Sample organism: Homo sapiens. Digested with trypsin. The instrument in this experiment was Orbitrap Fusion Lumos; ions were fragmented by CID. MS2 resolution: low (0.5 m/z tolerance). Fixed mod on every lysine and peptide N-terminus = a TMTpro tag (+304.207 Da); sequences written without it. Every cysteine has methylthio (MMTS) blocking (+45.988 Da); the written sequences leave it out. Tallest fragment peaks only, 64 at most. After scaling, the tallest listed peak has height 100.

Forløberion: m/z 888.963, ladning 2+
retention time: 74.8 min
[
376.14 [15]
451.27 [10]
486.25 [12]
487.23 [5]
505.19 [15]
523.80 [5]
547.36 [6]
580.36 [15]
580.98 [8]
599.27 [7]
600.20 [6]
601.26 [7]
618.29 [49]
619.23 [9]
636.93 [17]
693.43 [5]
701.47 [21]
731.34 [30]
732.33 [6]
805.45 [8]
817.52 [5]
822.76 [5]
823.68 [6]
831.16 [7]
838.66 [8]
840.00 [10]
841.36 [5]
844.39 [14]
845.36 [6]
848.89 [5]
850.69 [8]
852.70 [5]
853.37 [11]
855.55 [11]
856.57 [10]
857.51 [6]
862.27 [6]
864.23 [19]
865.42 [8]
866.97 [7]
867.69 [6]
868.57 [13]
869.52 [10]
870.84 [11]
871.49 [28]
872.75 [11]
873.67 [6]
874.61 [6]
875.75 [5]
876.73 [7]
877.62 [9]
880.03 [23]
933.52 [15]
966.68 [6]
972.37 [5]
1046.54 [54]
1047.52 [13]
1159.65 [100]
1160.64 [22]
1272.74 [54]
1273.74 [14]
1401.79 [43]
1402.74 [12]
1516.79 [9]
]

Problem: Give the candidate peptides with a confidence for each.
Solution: LEEEQIILEDQN
Probability correct: 99%

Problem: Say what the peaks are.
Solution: y3 = 376.14; y4 = 505.19; y5 = 618.29; y6 = 731.34; y7 = 844.39; y8 = 972.37; b2 = 547.36; b4 = 805.45; b5 = 933.52; b6 = 1046.54; b7 = 1159.65; b8 = 1272.74; b9 = 1401.79; b10 = 1516.79; y5-NH3 = 601.26; prec-H2O²⁺ = 880.03; y5 13C = 619.23; y6 13C = 732.33; y7 13C = 845.36; b6 13C = 1047.52; b7 13C = 1160.64; b8 13C = 1273.74; b9 13C = 1402.74

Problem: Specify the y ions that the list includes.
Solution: y3, y4, y5, y6, y7 and y8.

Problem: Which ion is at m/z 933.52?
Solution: Ion: b5. m/z: 933.52. Corresponds to the first 5 residues (LEEEQ), charge 1+.

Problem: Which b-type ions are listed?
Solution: b2, b4, b5, b6, b7, b8, b9 and b10.